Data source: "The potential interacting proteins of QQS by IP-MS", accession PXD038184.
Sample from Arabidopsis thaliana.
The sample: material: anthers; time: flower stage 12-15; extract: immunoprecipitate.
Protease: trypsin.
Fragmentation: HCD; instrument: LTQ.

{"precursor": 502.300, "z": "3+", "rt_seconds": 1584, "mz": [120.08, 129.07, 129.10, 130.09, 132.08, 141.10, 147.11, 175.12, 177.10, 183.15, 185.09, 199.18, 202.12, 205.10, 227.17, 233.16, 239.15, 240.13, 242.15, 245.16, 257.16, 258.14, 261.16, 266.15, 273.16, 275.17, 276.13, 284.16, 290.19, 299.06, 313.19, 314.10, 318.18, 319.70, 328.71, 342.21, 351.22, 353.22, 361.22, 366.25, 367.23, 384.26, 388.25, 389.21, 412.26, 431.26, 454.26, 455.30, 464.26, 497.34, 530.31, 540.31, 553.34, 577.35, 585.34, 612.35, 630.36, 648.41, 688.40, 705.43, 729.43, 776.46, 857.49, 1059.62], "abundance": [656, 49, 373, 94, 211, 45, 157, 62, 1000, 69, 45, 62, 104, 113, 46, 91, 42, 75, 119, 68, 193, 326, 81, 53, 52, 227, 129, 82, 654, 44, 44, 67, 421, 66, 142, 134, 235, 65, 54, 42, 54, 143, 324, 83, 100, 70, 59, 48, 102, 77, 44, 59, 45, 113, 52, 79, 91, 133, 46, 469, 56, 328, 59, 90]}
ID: [Carbamidomethyl]-FLKPSVAGFLLQK
Chance of being right: 0.85
Theoretical neutral mass: 1503.8813 Da
Share of listed intensity explained: 75%
Bond coverage: 10 of 12
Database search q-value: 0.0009
Precursor neutral mass: 1503.878 Da
Stretches of unproven order: P4-S5, F9-L10
Peak labels: a(1) = 177.10; immonium F = 120.08; a(2) = 290.19; y(6) = 705.43; b(2) = 318.18; y(1)-H2O = 129.10; y(7) = 776.46; y(2)-NH3 = 258.14; y(3) = 388.25; y(2) = 275.17; y(2)-H2O = 257.16; y(1) = 147.11; y(5) = 648.41; AGF internal = 276.13; LQ internal = 242.15; b(1) = 205.10; KPSV internal = 412.26; y(1)-NH3 = 130.09; b(5) = 630.36; FL-CO internal = 233.16; y(10) = 1059.62; PSV internal = 284.16; FL internal = 261.16; b(5)-H2O = 612.35; GFLL internal = 431.26; y(6) 2+ = 353.22; LL-CO internal = 199.18; b(8) = 857.49; b(6) = 729.43; PSV-H2O internal = 266.15; AG internal = 129.07; LL internal = 227.17; y(6)-NH3 = 688.40; PS internal = 185.09; KPS internal = 313.19; y(10) 2+ = 530.31